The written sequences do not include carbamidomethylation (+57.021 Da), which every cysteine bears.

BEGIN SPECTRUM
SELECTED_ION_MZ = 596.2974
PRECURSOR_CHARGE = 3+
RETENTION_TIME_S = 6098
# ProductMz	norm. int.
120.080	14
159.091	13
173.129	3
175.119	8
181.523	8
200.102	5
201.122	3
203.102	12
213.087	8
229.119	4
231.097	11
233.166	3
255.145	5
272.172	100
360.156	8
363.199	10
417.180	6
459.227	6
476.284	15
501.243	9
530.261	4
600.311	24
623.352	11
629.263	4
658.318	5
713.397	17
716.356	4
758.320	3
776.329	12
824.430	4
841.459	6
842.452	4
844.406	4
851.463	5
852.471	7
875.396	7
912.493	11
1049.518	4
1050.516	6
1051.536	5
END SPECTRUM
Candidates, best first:
1. TEWPDFVAQIVNDPR: 0.99
Theoretical neutral mass: 1785.8686 Da
Precursor mass error: +1.0 ppm
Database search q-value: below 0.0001
Source protein: WW domain protein (TGME49_306220, A0A125YQ80)
Residues the ladder does not order: T1-E2, P4-D5, N12-D13
Labelled peaks:
* 120.08 = imm(F)
* 159.09 = imm(W)
* 175.12 = y1
* 200.10 = int AQ
* 203.10 = a2
* 213.09 = b2-H2O
* 231.10 = b2
* 255.15 = y2-NH3
* 272.17 = y2
* 360.16 = int PDF
* 417.18 = b3
* 459.23 = int PDFV
* 501.24 = y4
* 530.26 = int PDFVA
* 600.31 = y5
* 629.26 = b5
* 658.32 = int PDFVAQ
* 713.40 = y6
* 758.32 = b6-H2O
* 776.33 = b6
* 824.43 = y7-NH3
* 841.46 = y7
* 875.40 = b7
* 912.49 = y8
Likely co-fragmented peptide: DKLEFTSLDLFLSTR/3 at m/z 595.65, with y3 363.20, y4 476.28, y5 623.35, y7 851.46, b9 1049.52

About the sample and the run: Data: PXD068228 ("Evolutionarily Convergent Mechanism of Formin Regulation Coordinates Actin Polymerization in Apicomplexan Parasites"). Taxonomy: Toxoplasma gondii ME49. Experimental condition: strain: ME49; extract: in-gel tryptic digest. Protease used: trypsin. What were the spectra measured on? Orbitrap Eclipse.